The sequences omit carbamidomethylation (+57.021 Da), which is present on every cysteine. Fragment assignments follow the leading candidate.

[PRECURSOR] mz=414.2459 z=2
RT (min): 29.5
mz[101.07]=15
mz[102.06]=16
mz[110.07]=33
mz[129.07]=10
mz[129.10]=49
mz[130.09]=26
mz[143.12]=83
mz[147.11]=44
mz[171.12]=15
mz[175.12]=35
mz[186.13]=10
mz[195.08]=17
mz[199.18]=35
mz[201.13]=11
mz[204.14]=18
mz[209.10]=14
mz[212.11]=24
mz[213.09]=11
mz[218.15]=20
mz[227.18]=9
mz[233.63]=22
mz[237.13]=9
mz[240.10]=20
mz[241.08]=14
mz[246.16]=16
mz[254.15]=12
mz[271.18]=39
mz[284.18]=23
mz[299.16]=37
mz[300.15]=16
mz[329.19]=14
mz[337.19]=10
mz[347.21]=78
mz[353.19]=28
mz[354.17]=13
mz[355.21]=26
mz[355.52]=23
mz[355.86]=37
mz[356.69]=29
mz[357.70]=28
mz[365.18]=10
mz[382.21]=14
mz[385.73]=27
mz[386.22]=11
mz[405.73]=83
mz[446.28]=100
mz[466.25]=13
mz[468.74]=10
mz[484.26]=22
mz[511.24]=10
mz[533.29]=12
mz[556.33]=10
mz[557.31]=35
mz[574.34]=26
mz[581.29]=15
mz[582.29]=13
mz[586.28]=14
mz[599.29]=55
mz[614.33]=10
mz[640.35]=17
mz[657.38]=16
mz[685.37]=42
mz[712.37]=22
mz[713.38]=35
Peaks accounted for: 101.07 is imm Q; 143.12 is a2; 171.12 is b2; 175.12 is y1; 246.16 is y2; 254.15 is b3; 329.19 is y6²⁺; 347.21 is y3; 365.18 is b4-NH3; 382.21 is b4; 385.73 is y7²⁺; 405.73 is precursor-NH3²⁺; 446.28 is y4; 556.33 is y5-H2O; 557.31 is y5-NH3; 574.34 is y5; 640.35 is y6-NH3; 657.38 is y6
Best candidate: GIT[Dehydrated]QVTAR (highly likely)
PTMs: dehydration on T3
Molecular formula: C35H62N12O11
Monoisotopic mass: 826.4661 Da
Mass error: +13.5 ppm
Cleavages seen: 7 of 7
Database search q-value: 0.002

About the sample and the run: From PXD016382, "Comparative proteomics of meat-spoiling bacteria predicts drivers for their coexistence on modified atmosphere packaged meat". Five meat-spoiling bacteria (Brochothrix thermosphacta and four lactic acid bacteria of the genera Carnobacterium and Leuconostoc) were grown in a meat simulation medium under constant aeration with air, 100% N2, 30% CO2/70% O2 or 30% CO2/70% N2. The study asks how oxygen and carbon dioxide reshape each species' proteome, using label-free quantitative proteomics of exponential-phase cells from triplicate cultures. Sample details: material: bacterial cells; medium: meat simulation medium; time: exponential growth phase. The sample was digested using trypsin. Spectra were recorded on Q Exactive HF-X using HCD fragmentation.